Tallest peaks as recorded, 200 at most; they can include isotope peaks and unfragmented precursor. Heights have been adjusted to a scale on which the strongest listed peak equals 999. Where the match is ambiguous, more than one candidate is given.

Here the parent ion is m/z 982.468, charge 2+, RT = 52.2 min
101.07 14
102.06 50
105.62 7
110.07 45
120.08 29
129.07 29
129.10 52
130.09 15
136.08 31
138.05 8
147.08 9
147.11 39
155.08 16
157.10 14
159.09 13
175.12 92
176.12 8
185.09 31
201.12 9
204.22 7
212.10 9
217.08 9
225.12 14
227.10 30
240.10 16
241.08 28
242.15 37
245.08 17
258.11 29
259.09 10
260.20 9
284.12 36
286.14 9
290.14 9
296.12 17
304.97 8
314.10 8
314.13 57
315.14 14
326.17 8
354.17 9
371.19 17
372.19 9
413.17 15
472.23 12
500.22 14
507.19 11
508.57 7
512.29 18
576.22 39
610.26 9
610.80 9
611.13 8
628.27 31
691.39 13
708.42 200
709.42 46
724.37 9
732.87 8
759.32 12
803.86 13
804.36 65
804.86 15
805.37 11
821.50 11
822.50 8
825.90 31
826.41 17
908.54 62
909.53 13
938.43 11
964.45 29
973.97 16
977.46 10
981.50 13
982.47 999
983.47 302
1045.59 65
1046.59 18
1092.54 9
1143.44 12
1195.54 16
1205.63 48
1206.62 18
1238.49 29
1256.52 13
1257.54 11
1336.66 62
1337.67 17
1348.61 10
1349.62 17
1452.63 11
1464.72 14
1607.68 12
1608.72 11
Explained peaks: imm. Q (101.07), imm. E (102.06), imm. H (110.07), a(2) (157.10), imm. W (159.09), y(1) (175.12), y(1) 13C (176.12), b(2) (185.09), int(SI) (201.12), int(PE) (227.10), a(3) (286.14), b(3)-18 (296.12), b(3) (314.13), int(WQ) (315.14), b(4) (500.22), y(4) (512.29), b(5)-18 (610.26), b(5) (628.27), y(6)-17 (691.39), y(6) (708.42), y(6) 13C (709.42), y(12)^2+ (732.87), b(6) (759.32), y(7) (821.50), y(7) 13C (822.50), y(13)^2+ (825.90), y(8) (908.54), y(8) 13C (909.53), p-17^2+ (973.97), p^2+ (982.47), y(9) (1045.59), y(9) 13C (1046.59), b(9) (1143.44), y(10) (1205.63), b(10)-18 (1238.49), b(10) (1256.52), y(11) (1336.66), y(11) 13C (1337.67), b(12) (1452.63), y(12) (1464.72)
Match: SPEWQMC[Carbamidomethyl]HSIPVSHIR (secure, 99%)
Theoretical neutral mass: 1962.9193 Da | Explained intensity: 64% | Protein match: RasGAP-activating-like protein 1 (RASAL1, O95294) | Residues: 605-620 | Measured neutral mass: 1962.921 Da

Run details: The sample was prepared from Homo sapiens. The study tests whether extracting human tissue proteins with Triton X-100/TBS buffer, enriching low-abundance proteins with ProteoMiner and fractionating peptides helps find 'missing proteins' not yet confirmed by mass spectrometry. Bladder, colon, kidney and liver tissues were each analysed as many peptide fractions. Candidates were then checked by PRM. Sample details: material: kidney tissue; method: LC-MS/MS, Q Exactive HF. Digestion was done with trypsin. MS/MS fragmentation: HCD.